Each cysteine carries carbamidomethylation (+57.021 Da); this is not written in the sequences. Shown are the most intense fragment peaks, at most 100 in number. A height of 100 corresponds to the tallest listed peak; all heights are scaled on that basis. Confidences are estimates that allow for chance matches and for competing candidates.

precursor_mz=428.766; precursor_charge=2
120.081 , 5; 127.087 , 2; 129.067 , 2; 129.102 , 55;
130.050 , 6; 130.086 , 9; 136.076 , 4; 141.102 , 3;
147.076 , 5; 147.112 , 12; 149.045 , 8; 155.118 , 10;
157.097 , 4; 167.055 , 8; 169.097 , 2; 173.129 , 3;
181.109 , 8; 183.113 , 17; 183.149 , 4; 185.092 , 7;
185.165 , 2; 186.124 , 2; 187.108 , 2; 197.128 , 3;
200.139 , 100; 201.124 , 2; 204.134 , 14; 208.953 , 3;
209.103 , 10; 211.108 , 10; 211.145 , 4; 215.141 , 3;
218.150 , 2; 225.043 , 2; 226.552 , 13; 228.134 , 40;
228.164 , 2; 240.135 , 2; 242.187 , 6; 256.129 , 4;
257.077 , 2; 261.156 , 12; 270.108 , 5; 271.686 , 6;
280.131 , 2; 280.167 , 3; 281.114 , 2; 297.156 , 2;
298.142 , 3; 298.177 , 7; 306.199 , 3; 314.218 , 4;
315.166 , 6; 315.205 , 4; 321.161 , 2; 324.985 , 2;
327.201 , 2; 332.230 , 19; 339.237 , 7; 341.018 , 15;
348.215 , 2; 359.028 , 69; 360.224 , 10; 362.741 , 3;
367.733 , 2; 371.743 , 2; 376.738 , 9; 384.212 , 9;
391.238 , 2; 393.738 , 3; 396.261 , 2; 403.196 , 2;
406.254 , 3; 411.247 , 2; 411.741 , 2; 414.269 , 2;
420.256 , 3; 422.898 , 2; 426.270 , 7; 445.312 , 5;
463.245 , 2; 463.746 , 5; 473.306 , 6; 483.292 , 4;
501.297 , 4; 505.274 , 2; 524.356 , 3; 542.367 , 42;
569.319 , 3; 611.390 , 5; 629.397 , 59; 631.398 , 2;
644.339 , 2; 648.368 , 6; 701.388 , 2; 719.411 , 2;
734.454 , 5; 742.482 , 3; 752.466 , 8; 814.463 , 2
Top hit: NLSPLKGK
Est. probability: 99%
Mods: none | Elemental formula: C38H69N11O11 | Share of listed intensity explained: 60% | Cleavages seen: 7 of 7 | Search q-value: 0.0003 | Taxon: Fervidobacterium pennivorans | Measured neutral mass: 855.517 Da
Matched peaks: y1-H2O+ 129.102; y1-NH3+ 130.086; y1+ 147.112; int(SP-CO) 157.097; int(LS-CO) 173.129; int(LS-H2O) 183.113; int(PL-CO) 183.149; int(SP) 185.092; y2-H2O+ 186.124; y2-NH3+ 187.108; a2+ 200.139; int(LS) 201.124; y2+ 204.134; b2-NH3+ 211.108; int(PL) 211.145; b2+ 228.134; int(LK) 242.187; y5++ 271.686; int(LSP-H2O) 280.167; b3-H2O+ 297.156; b3-NH3+ 298.142; int(LSP) 298.177; y6-H2O++ 306.199; y3-H2O+ 314.218; b3+ 315.166; y6++ 315.205; b6++ 327.201; y3+ 332.230; int(PLK) 339.237; y7-H2O++ 362.741; y7++ 371.743; int(PLKG) 396.261; prec-NH3++ 420.256; int(SPLK) 426.270; y4+ 445.312; y5+ 542.367; y6-H2O+ 611.390; y6+ 629.397; y7+ 742.482

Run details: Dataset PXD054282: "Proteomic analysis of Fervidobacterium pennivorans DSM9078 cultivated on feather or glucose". The origin of the sample is Fervidobacterium pennivorans DSM 9078. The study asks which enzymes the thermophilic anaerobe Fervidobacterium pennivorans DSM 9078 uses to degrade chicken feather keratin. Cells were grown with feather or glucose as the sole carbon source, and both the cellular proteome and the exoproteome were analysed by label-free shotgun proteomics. Sample details: strain: DSM 9078; genome: CP003260. Digestion enzyme: trypsin. Recorded on Orbitrap Exploris 480.